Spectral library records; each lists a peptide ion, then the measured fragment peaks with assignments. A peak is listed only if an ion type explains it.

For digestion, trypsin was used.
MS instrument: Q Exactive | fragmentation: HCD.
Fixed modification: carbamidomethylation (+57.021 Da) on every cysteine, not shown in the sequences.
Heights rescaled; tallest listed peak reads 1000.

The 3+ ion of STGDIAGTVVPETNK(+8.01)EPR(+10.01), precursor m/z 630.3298
101.0717[48](int AG-CO) 129.0662[27](int AG) 159.0774[55](int TG) 161.0924[312](a2)
171.0773[150](b2-H2O) 173.1293[104](int TV-CO) 185.1274[130](y1) 189.0873[283](b2)
201.1235[125](int TV) 212.1025[58](int AGT-H2O) 227.1030[53](int PE) 228.0979[101](b3-H2O)
230.1144[49](int AGT) 240.1347[194](int GTV-H2O) 258.1457[114](int GTV) 274.1030[99](int TGD)
282.1803[342](y2) 286.1406[73](int GDI) 329.1831[119](int AGTV) 343.1235[113](b4-H2O)
361.1353[241](b4) 494.7633[350](y8++) 544.2973[55](y9++) 672.8635[86](y12++)
708.3873[112](y13++) 988.5198[1000](y8) 1087.5853[150](y9)
Conf.: high

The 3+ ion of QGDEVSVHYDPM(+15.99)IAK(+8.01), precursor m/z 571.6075
101.0718[191](a1) 102.0557[318](Imm-E) 110.0719[1000](Imm-H) 136.0762[259](Imm-Y)
137.1169[454](y1-H2O) 155.1275[404](y1) 169.0613[293](b2-NH3) 226.1645[341](y2)
284.0883[349](b3-NH3) 324.1679[174](int SVH) 412.1471[119](b4-H2O) 413.1269[166](b4-NH3)
416.1554[170](int HYD) 417.6890[135](b8-H2O++) 467.7491[238](y8-CH4SO++) 499.7477[450](y8++)
519.3401[390](y5-CH4SO) 556.7377[339](b10-H2O++) 560.8007[137](y10-CH4SO++) 565.6028[180](precursor-H2O+++)
583.3386[490](y5) 592.8007[228](y10++) 598.2497[110](b6-H2O) 642.3347[132](y11++)
697.3272[101](b7-H2O) 697.8455[125](y12-H2O++) 698.3599[184](y6) 861.4276[163](y7)
998.4954[139](y8)
Conf.: high